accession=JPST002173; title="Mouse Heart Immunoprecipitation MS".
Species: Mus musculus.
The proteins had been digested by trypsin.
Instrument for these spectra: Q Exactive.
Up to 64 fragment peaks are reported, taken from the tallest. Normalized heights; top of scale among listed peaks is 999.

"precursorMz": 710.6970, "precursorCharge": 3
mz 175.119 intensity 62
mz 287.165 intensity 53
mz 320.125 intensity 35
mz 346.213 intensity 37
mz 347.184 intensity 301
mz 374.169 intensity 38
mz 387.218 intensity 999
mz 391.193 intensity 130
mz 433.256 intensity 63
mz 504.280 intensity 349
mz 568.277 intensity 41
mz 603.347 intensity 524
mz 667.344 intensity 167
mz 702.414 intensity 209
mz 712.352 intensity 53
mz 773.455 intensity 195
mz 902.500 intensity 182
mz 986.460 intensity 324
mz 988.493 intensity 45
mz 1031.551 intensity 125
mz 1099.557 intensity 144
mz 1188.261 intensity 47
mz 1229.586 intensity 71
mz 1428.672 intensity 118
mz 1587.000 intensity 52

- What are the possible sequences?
  1) KYFEVFGDIEEAVVITDR (99%)

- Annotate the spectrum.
  603.347  y5
504.280  y4
986.460  b8
702.414  y6
773.455  y7
902.500  y8
667.344  b5
1099.557  b9
391.193  y3
1031.551  y9
1428.672  b12
175.119  y1
568.277  b4
374.169  y3-NH3
320.125  internal FGD